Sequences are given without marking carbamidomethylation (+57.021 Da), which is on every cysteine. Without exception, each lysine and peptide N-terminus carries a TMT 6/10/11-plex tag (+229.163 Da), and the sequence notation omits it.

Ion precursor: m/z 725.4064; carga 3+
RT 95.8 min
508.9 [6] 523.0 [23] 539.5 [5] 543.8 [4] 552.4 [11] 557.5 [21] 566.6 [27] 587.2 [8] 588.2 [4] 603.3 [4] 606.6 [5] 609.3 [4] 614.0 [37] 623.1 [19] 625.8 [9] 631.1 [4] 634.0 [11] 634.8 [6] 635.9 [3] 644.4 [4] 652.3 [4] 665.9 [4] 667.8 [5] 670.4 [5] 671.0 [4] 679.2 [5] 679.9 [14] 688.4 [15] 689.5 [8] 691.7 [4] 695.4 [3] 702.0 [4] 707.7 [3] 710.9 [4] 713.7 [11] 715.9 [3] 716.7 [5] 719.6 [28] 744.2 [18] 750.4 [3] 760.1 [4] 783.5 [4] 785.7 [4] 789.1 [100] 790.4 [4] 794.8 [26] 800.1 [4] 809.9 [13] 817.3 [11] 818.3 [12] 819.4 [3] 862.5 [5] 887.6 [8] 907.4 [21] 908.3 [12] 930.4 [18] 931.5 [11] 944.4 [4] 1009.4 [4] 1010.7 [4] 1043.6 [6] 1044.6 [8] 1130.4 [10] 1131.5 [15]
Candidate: VQSSYLHSLLETGELLR
Estimated confidence: very strong
Formula: C94[13C]4H161N24[15N]O30; Calculated monoisotopic mass: 2173.1946 Da; Explained intensity: 44%; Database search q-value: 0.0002; Order not shown by the fragments: V1-L6, G13-E14, L15-R17
What each peak is:
508.9 [6](?) 523.0 [23](?) 539.5 [5](?) 543.8 [4](?) 552.4 [11](?) 557.5 [21](?) 566.6 [27](?) 587.2 [8](y5) 588.2 [4](y5+i) 603.3 [4](?) 606.6 [5](?) 609.3 [4](?) 614.0 [37](b9-H2O^2) 623.1 [19](b9^2) 625.8 [9](?) 631.1 [4](?) 634.0 [11](?) 634.8 [6](?) 635.9 [3](?) 644.4 [4](?) 652.3 [4](?) 665.9 [4](?) 667.8 [5](?) 670.4 [5](?) 671.0 [4](?) 679.2 [5](?) 679.9 [14](b10^2) 688.4 [15](y6) 689.5 [8](y6+i) 691.7 [4](?) 695.4 [3](?) 702.0 [4](?) 707.7 [3](?) 710.9 [4](?) 713.7 [11](?) 715.9 [3](?) 716.7 [5](?) 719.6 [28](parent-H2O^3) 744.2 [18](b11^2) 750.4 [3](?) 760.1 [4](?) 783.5 [4](?) 785.7 [4](?) 789.1 [100](?) 790.4 [4](?) 794.8 [26](b12^2) 800.1 [4](?) 809.9 [13](?) 817.3 [11](y7) 818.3 [12](?) 819.4 [3](?) 862.5 [5](?) 887.6 [8](b14^2) 907.4 [21](b6) 908.3 [12](b6+i) 930.4 [18](y8) 931.5 [11](y8+i) 944.4 [4](?) 1009.4 [4](?) 1010.7 [4](?) 1043.6 [6](y9) 1044.6 [8](b7) 1130.4 [10](y10) 1131.5 [15](b8)

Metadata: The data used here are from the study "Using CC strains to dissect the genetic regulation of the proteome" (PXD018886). Species sampled: Mus musculus. Experimental condition: material: liver; strain: Collaborative Cross inbred strains (mixed); mixed: 10 Collaborative Cross mice of both sexes plus pooled reference channel. The peptides come from proteins digested with trypsin. Measured on Orbitrap Fusion Lumos (CID). Low-resolution MS/MS; allow 0.5 m/z on fragment masses.